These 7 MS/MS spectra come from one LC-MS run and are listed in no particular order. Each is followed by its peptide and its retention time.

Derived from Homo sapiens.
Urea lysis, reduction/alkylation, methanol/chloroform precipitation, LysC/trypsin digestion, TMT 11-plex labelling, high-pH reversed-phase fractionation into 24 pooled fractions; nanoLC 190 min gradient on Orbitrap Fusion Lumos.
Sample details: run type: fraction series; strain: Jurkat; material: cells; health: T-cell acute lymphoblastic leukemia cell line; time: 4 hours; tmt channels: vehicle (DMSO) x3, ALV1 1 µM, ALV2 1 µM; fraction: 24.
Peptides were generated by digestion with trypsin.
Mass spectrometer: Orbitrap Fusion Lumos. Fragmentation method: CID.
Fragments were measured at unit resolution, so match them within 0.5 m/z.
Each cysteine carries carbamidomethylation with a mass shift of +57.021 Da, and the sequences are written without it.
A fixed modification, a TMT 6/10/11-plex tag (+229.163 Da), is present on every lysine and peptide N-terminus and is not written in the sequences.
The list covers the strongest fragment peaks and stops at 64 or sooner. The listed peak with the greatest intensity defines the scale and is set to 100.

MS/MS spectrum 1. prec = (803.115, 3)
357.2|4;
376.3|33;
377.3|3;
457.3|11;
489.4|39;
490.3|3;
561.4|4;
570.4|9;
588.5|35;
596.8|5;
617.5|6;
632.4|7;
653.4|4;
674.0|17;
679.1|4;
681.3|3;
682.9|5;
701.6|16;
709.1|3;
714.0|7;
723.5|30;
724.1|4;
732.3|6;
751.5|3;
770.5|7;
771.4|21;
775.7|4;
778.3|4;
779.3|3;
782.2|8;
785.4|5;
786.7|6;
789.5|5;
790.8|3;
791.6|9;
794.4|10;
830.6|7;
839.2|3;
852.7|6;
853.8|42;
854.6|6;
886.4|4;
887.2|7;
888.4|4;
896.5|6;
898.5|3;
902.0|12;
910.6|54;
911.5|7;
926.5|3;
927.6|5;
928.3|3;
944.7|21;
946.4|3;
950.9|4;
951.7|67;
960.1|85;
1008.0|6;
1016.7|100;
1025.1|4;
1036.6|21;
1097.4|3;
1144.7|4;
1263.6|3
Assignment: HLYFESDAATVNEIVLK
Probability: 99%
Peak identities:
357.2|4 (n/a);
376.3|33 (y1);
377.3|3 (y1 isotope);
457.3|11 (n/a);
489.4|39 (y2);
490.3|3 (y2 isotope);
561.4|4 (b7 2+);
570.4|9 (y3-H2O);
588.5|35 (y3);
596.8|5 (b8 2+);
617.5|6 (n/a);
632.4|7 (b9 2+);
653.4|4 (n/a);
674.0|17 (b10-H2O 2+);
679.1|4 (n/a);
681.3|3 (n/a);
682.9|5 (b10 2+);
701.6|16 (y4 or y11 2+);
709.1|3 (n/a);
714.0|7 (n/a);
723.5|30 (b11-H2O 2+);
724.1|4 (n/a);
732.3|6 (n/a);
751.5|3 (n/a);
770.5|7 (n/a);
771.4|21 (n/a);
775.7|4 (n/a);
778.3|4 (n/a);
779.3|3 (n/a);
782.2|8 (n/a);
785.4|5 (n/a);
786.7|6 (n/a);
789.5|5 (b12 2+);
790.8|3 (n/a);
791.6|9 (n/a);
794.4|10 (n/a);
830.6|7 (y5);
839.2|3 (n/a);
852.7|6 (n/a);
853.8|42 (b13 2+);
854.6|6 (n/a);
886.4|4 (n/a);
887.2|7 (n/a);
888.4|4 (n/a);
896.5|6 (n/a);
898.5|3 (n/a);
902.0|12 (n/a);
910.6|54 (b14 2+);
911.5|7 (n/a);
926.5|3 (n/a);
927.6|5 (n/a);
928.3|3 (n/a);
944.7|21 (y6);
946.4|3 (n/a);
950.9|4 (n/a);
951.7|67 (n/a);
960.1|85 (b15 2+);
1008.0|6 (n/a);
1016.7|100 (b16 2+);
1025.1|4 (n/a);
1036.6|21 (n/a);
1097.4|3 (n/a);
1144.7|4 (y8);
1263.6|3 (b9)
Retention time: 168.6 min

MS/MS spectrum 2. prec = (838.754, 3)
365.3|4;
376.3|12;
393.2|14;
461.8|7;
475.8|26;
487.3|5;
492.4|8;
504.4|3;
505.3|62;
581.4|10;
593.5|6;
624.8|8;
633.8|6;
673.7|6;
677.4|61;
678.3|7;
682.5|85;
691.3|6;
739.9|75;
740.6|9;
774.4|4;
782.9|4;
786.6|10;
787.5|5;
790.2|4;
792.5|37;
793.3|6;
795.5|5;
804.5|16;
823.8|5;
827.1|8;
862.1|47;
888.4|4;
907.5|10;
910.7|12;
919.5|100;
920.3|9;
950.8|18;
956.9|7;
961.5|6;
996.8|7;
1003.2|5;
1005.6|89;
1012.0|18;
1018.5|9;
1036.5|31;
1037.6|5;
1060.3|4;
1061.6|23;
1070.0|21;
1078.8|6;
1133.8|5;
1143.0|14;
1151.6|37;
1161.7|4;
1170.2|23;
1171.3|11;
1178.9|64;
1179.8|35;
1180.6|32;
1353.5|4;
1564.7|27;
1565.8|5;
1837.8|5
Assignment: YVTKPNSDDEDDGDEK
Probability: 99%
Peak identities:
365.3|4 (a1);
376.3|12 (y1);
393.2|14 (b1);
461.8|7 (n/a);
475.8|26 (b4 2+);
487.3|5 (y2-H2O);
492.4|8 (b2);
504.4|3 (n/a);
505.3|62 (y2);
581.4|10 (b6 2+);
593.5|6 (b3);
624.8|8 (n/a);
633.8|6 (y9 2+);
673.7|6 (n/a);
677.4|61 (y4);
678.3|7 (y4 isotope);
682.5|85 (b8 2+);
691.3|6 (n/a);
739.9|75 (b9 2+);
740.6|9 (n/a);
774.4|4 (n/a);
782.9|4 (y12 2+);
786.6|10 (n/a);
787.5|5 (n/a);
790.2|4 (n/a);
792.5|37 (y5);
793.3|6 (y5 isotope);
795.5|5 (b10-H2O 2+);
804.5|16 (b10 2+);
823.8|5 (n/a);
827.1|8 (n/a);
862.1|47 (b11 2+);
888.4|4 (n/a);
907.5|10 (y6);
910.7|12 (b12-H2O 2+);
919.5|100 (b12 2+);
920.3|9 (n/a);
950.8|18 (b4);
956.9|7 (n/a);
961.5|6 (y13 2+);
996.8|7 (n/a);
1003.2|5 (y14-H2O 2+);
1005.6|89 (b14 2+);
1012.0|18 (y14 2+);
1018.5|9 (y7-H2O);
1036.5|31 (y7);
1037.6|5 (y7 isotope);
1060.3|4 (n/a);
1061.6|23 (n/a);
1070.0|21 (b15 2+);
1078.8|6 (n/a);
1133.8|5 (a6);
1143.0|14 (n/a);
1151.6|37 (y8);
1161.7|4 (b6);
1170.2|23 (n/a);
1171.3|11 (n/a);
1178.9|64 (n/a);
1179.8|35 (n/a);
1180.6|32 (n/a);
1353.5|4 (y10);
1564.7|27 (y12);
1565.8|5 (y12 isotope);
1837.8|5 (b12)
Retention time: 39.5 min

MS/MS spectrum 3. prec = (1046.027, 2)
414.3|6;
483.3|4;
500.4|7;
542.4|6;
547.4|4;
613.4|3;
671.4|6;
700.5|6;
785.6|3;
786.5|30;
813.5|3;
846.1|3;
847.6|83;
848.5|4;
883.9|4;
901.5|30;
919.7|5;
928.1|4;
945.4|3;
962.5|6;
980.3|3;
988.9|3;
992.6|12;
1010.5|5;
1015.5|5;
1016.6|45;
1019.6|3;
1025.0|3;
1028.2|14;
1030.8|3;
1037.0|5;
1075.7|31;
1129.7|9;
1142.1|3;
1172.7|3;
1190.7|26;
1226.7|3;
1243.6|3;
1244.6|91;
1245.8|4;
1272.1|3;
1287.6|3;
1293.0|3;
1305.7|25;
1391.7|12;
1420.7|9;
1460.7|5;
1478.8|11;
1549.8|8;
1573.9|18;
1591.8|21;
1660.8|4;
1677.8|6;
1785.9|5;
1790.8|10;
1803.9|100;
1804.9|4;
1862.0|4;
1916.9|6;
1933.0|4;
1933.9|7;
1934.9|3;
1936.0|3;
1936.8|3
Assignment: ALQEDDDLDFSLPDIR
Probability: 99%
Peak identities:
414.3|6 (b2);
483.3|4 (y4-NH3);
500.4|7 (y4);
542.4|6 (b3);
547.4|4 (n/a);
613.4|3 (y5);
671.4|6 (b4);
700.5|6 (y6);
785.6|3 (n/a);
786.5|30 (b5);
813.5|3 (n/a);
846.1|3 (n/a);
847.6|83 (y7);
848.5|4 (y7 isotope);
883.9|4 (n/a);
901.5|30 (b6);
919.7|5 (n/a);
928.1|4 (n/a);
945.4|3 (y8-NH3);
962.5|6 (y8);
980.3|3 (n/a);
988.9|3 (n/a);
992.6|12 (n/a);
1010.5|5 (n/a);
1015.5|5 (n/a);
1016.6|45 (b7);
1019.6|3 (n/a);
1025.0|3 (n/a);
1028.2|14 (n/a);
1030.8|3 (n/a);
1037.0|5 (precursor-H2O 2+);
1075.7|31 (y9);
1129.7|9 (b8);
1142.1|3 (n/a);
1172.7|3 (y10-H2O);
1190.7|26 (y10);
1226.7|3 (b9-H2O);
1243.6|3 (n/a);
1244.6|91 (b9);
1245.8|4 (b9 isotope);
1272.1|3 (n/a);
1287.6|3 (y11-H2O);
1293.0|3 (n/a);
1305.7|25 (y11);
1391.7|12 (b10);
1420.7|9 (y12);
1460.7|5 (b11-H2O);
1478.8|11 (b11);
1549.8|8 (y13);
1573.9|18 (b12-H2O);
1591.8|21 (b12);
1660.8|4 (n/a);
1677.8|6 (y14);
1785.9|5 (b14-H2O);
1790.8|10 (y15);
1803.9|100 (b14);
1804.9|4 (b14 isotope);
1862.0|4 (n/a);
1916.9|6 (b15);
1933.0|4 (n/a);
1933.9|7 (n/a);
1934.9|3 (n/a);
1936.0|3 (n/a);
1936.8|3 (n/a)
Retention time: 180.6 min

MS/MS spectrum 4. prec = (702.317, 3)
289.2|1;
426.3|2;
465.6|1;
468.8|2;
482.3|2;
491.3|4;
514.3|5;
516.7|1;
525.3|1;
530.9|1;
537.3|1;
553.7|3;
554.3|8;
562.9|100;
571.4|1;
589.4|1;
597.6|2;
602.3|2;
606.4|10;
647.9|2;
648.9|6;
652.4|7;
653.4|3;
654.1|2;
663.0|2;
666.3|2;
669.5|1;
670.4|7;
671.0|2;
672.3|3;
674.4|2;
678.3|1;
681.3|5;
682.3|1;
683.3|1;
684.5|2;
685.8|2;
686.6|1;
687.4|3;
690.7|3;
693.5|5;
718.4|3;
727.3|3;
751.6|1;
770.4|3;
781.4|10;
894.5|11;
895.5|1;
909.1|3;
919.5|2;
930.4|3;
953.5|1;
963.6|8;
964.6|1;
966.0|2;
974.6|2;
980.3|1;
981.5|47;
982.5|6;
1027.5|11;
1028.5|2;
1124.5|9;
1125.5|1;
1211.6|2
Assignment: CFDELSPPCSEQHNR
Probability: 99%
Peak identities:
289.2|1 (n/a);
426.3|2 (n/a);
465.6|1 (n/a);
468.8|2 (n/a);
482.3|2 (n/a);
491.3|4 (n/a);
514.3|5 (y8 2+);
516.7|1 (n/a);
525.3|1 (n/a);
530.9|1 (n/a);
537.3|1 (n/a);
553.7|3 (n/a);
554.3|8 (y4);
562.9|100 (y9 2+);
571.4|1 (n/a);
589.4|1 (n/a);
597.6|2 (n/a);
602.3|2 (n/a);
606.4|10 (y10 2+);
647.9|2 (n/a);
648.9|6 (n/a);
652.4|7 (b3);
653.4|3 (b3 isotope);
654.1|2 (n/a);
663.0|2 (y11 2+);
666.3|2 (n/a);
669.5|1 (n/a);
670.4|7 (n/a);
671.0|2 (n/a);
672.3|3 (n/a);
674.4|2 (n/a);
678.3|1 (n/a);
681.3|5 (n/a);
682.3|1 (n/a);
683.3|1 (n/a);
684.5|2 (n/a);
685.8|2 (n/a);
686.6|1 (n/a);
687.4|3 (n/a);
690.7|3 (n/a);
693.5|5 (n/a);
718.4|3 (y12-H2O 2+);
727.3|3 (y12 2+);
751.6|1 (n/a);
770.4|3 (y6);
781.4|10 (b4);
894.5|11 (b5);
895.5|1 (b5 isotope);
909.1|3 (b13 2+);
919.5|2 (n/a);
930.4|3 (y7);
953.5|1 (n/a);
963.6|8 (b6-H2O);
964.6|1 (b6-H2O isotope);
966.0|2 (b14 2+);
974.6|2 (n/a);
980.3|1 (n/a);
981.5|47 (b6);
982.5|6 (b6 isotope);
1027.5|11 (y8);
1028.5|2 (y8 isotope);
1124.5|9 (y9);
1125.5|1 (y9 isotope);
1211.6|2 (y10)
Retention time: 47.2 min

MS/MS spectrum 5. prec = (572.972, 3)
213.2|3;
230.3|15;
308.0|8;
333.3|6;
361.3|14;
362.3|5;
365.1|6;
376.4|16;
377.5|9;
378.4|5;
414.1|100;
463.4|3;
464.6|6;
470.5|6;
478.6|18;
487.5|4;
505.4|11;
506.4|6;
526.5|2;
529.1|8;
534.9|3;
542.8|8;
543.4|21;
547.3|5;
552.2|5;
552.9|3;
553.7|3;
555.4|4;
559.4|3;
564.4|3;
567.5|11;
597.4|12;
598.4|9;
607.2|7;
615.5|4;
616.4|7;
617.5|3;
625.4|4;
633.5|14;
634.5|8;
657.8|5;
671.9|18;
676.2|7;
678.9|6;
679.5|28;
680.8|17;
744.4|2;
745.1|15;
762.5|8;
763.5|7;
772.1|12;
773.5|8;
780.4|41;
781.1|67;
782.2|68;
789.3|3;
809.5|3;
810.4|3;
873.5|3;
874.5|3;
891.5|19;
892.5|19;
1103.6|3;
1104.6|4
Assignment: MPRPDEEQEK
Probability: 99%
Peak identities:
213.2|3 (n/a);
230.3|15 (n/a);
308.0|8 (b3 2+);
333.3|6 (a1);
361.3|14 (b1);
362.3|5 (n/a);
365.1|6 (n/a);
376.4|16 (y1);
377.5|9 (n/a);
378.4|5 (n/a);
414.1|100 (b5 2+);
463.4|3 (n/a);
464.6|6 (n/a);
470.5|6 (n/a);
478.6|18 (b6 2+);
487.5|4 (y2-H2O);
505.4|11 (y2);
506.4|6 (n/a);
526.5|2 (n/a);
529.1|8 (n/a);
534.9|3 (n/a);
542.8|8 (n/a);
543.4|21 (n/a);
547.3|5 (n/a);
552.2|5 (n/a);
552.9|3 (n/a);
553.7|3 (n/a);
555.4|4 (n/a);
559.4|3 (n/a);
564.4|3 (n/a);
567.5|11 (n/a);
597.4|12 (b3-NH3);
598.4|9 (n/a);
607.2|7 (n/a);
615.5|4 (y3-H2O);
616.4|7 (y3-NH3);
617.5|3 (y3-NH3 isotope);
625.4|4 (n/a);
633.5|14 (y3);
634.5|8 (n/a);
657.8|5 (n/a);
671.9|18 (n/a);
676.2|7 (n/a);
678.9|6 (y9 2+);
679.5|28 (n/a);
680.8|17 (n/a);
744.4|2 (n/a);
745.1|15 (n/a);
762.5|8 (y4);
763.5|7 (n/a);
772.1|12 (n/a);
773.5|8 (n/a);
780.4|41 (n/a);
781.1|67 (n/a);
782.2|68 (n/a);
789.3|3 (n/a);
809.5|3 (b5-NH3);
810.4|3 (n/a);
873.5|3 (y5-H2O);
874.5|3 (y5-NH3);
891.5|19 (y5);
892.5|19 (n/a);
1103.6|3 (y7);
1104.6|4 (n/a)
Retention time: 28.0 min

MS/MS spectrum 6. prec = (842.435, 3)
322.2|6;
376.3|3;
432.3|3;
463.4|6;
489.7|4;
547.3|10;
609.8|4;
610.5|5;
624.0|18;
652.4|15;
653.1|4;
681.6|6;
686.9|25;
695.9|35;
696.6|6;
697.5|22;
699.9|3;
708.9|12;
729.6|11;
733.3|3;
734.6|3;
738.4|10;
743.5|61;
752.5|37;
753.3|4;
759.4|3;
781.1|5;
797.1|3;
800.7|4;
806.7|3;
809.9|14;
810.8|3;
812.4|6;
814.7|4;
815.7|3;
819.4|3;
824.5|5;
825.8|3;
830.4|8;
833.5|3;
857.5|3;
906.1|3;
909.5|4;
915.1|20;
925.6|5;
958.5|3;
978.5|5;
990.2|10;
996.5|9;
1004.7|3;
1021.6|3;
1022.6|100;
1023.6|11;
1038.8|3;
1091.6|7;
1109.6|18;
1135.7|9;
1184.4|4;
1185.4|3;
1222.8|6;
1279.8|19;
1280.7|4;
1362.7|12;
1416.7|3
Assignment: SDDSFQSLHGSLPLDSFSK
Probability: 99%
Peak identities:
322.2|6 (n/a);
376.3|3 (y1);
432.3|3 (b2);
463.4|6 (y2);
489.7|4 (n/a);
547.3|10 (b3);
609.8|4 (n/a);
610.5|5 (y3);
624.0|18 (b9 2+);
652.4|15 (b10 2+);
653.1|4 (n/a);
681.6|6 (n/a);
686.9|25 (b11-H2O 2+);
695.9|35 (b11 2+);
696.6|6 (n/a);
697.5|22 (y4);
699.9|3 (n/a);
708.9|12 (y11 2+);
729.6|11 (n/a);
733.3|3 (n/a);
734.6|3 (n/a);
738.4|10 (n/a);
743.5|61 (b12-H2O 2+);
752.5|37 (b12 2+);
753.3|4 (n/a);
759.4|3 (n/a);
781.1|5 (n/a);
797.1|3 (n/a);
800.7|4 (n/a);
806.7|3 (n/a);
809.9|14 (n/a);
810.8|3 (n/a);
812.4|6 (y5);
814.7|4 (n/a);
815.7|3 (n/a);
819.4|3 (n/a);
824.5|5 (n/a);
825.8|3 (n/a);
830.4|8 (n/a);
833.5|3 (n/a);
857.5|3 (b14 2+);
906.1|3 (n/a);
909.5|4 (b6);
915.1|20 (b15 2+);
925.6|5 (y6);
958.5|3 (b16 2+);
978.5|5 (b7-H2O);
990.2|10 (y16 2+);
996.5|9 (b7);
1004.7|3 (y7-H2O);
1021.6|3 (n/a);
1022.6|100 (y7);
1023.6|11 (y7 isotope);
1038.8|3 (n/a);
1091.6|7 (b8-H2O);
1109.6|18 (b8);
1135.7|9 (y8);
1184.4|4 (n/a);
1185.4|3 (n/a);
1222.8|6 (y9);
1279.8|19 (y10);
1280.7|4 (y10 isotope);
1362.7|12 (a11);
1416.7|3 (y11)
Retention time: 144.9 min

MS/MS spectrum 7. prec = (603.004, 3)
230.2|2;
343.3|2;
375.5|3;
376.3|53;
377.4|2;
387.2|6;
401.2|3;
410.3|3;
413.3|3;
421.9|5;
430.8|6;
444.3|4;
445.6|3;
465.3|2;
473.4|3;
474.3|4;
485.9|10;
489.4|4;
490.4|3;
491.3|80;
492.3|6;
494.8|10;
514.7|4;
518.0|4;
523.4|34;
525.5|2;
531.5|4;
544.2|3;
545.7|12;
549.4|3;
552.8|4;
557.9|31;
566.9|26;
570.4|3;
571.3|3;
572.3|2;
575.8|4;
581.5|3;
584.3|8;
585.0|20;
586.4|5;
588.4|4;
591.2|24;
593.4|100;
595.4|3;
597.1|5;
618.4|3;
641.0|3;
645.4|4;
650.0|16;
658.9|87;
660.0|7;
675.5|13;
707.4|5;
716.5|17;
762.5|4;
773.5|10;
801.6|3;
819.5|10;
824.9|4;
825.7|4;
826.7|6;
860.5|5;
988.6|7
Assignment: LTSNQSQGSALDK
Probability: 99%
Peak identities:
230.2|2 (n/a);
343.3|2 (b1);
375.5|3 (n/a);
376.3|53 (y1);
377.4|2 (y1 isotope);
387.2|6 (n/a);
401.2|3 (n/a);
410.3|3 (y6 2+);
413.3|3 (n/a);
421.9|5 (n/a);
430.8|6 (b6 2+);
444.3|4 (b2);
445.6|3 (n/a);
465.3|2 (n/a);
473.4|3 (y2-H2O);
474.3|4 (n/a);
485.9|10 (b7-H2O 2+);
489.4|4 (n/a);
490.4|3 (n/a);
491.3|80 (y2);
492.3|6 (y2 isotope);
494.8|10 (b7 2+);
514.7|4 (n/a);
518.0|4 (y8 2+);
523.4|34 (b8 2+);
525.5|2 (n/a);
531.5|4 (b3);
544.2|3 (n/a);
545.7|12 (n/a);
549.4|3 (n/a);
552.8|4 (n/a);
557.9|31 (b9-H2O 2+);
566.9|26 (b9 2+);
570.4|3 (n/a);
571.3|3 (n/a);
572.3|2 (n/a);
575.8|4 (n/a);
581.5|3 (n/a);
584.3|8 (n/a);
585.0|20 (n/a);
586.4|5 (y3-H2O);
588.4|4 (n/a);
591.2|24 (n/a);
593.4|100 (b10-H2O 2+);
595.4|3 (n/a);
597.1|5 (n/a);
618.4|3 (n/a);
641.0|3 (n/a);
645.4|4 (b4);
650.0|16 (b11-H2O 2+);
658.9|87 (b11 2+);
660.0|7 (n/a);
675.5|13 (y4);
707.4|5 (n/a);
716.5|17 (b12 2+);
762.5|4 (y5);
773.5|10 (b5);
801.6|3 (n/a);
819.5|10 (y6);
824.9|4 (n/a);
825.7|4 (n/a);
826.7|6 (n/a);
860.5|5 (b6);
988.6|7 (b7)
Retention time: 48.2 min